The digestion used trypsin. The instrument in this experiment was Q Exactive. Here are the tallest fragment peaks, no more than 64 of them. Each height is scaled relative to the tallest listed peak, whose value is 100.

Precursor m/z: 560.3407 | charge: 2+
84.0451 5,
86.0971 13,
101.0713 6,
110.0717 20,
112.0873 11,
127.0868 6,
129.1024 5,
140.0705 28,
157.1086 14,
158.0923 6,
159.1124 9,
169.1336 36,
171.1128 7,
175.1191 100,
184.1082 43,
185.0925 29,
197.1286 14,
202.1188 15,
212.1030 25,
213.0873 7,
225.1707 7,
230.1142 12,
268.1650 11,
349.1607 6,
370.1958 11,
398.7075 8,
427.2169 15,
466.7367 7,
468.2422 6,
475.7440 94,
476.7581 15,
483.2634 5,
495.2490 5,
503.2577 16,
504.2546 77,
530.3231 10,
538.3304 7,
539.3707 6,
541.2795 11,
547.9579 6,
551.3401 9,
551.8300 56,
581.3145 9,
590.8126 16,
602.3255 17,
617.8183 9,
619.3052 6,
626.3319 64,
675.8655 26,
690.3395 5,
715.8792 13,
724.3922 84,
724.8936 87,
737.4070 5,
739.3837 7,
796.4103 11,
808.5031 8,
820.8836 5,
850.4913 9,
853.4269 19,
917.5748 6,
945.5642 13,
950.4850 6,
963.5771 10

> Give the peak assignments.
- y1, 175.1191
- y5, 581.3145
- y7, 737.4070
- y8, 850.4913
- y9, 963.5771
- b5, 539.3707
- b8, 808.5031
- b9, 945.5642
- y1-H2O, 157.1086
- y1-NH3, 158.0923
- a9, 917.5748
- precursor-H2O++, 551.3401
- precursor-NH3++, 551.8300
- internal VPA, 268.1650
- imm. L/I, 86.0971
- imm. H, 110.0717
- imm. R-NH3, 112.0873

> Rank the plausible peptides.
#1 RILGVPATHR (confidence 0.99)